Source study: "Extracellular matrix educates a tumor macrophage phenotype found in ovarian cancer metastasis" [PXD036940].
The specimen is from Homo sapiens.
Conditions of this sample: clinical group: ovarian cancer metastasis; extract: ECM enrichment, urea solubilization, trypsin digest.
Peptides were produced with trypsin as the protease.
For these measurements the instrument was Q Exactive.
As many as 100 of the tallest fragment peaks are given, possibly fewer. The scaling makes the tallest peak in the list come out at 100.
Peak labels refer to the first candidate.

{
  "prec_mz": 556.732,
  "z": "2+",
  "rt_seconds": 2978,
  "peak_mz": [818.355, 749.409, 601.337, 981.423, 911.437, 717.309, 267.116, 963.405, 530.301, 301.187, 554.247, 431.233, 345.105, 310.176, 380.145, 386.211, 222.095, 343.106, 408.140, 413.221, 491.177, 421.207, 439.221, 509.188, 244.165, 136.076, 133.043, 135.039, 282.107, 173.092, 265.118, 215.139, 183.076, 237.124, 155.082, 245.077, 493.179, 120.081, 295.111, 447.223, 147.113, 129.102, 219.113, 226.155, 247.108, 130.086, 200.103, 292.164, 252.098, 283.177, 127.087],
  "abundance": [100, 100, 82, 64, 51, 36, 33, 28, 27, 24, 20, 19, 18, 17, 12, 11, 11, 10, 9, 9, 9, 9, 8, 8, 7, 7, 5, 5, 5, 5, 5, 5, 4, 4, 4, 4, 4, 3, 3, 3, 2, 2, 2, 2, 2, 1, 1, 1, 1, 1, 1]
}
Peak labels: y1 +K = 147.113 | y2 +Y = 310.176 | y3 +E = 439.221 | y4 +D = 554.247 | y5 +Y = 717.309 | y6 +T = 818.355 | y7 +Y = 981.423 | b2 +MY = 295.111 | y1-H2O = 129.102 | y1-NH3 = 130.086 | y2-H2O = 292.164 | y3-H2O = 421.207 | y7-H2O = 963.405 | a2 = 267.116 | YT-CO internal = 237.124 | DE internal = 245.077 | YT-H2O internal = 247.108 | YT internal = 265.118 | TYD internal = 380.145 | YDE internal = 408.140 | TYDE internal = 509.188 | imm(Y) = 136.076
Candidates, best first:
- MYTYDEYK (confidence 99%)
Modifications: none | Chemical formula: C51H69N9O17S | Explained intensity: 47% | Bonds covered: 7 of 7 | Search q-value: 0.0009 | Source protein: Collagen alpha-1(VIII) chain (COL8A1, P27658) | Protein's organism: Homo sapiens | Observed mass: 1111.449 Da | Stretches of unproven order: none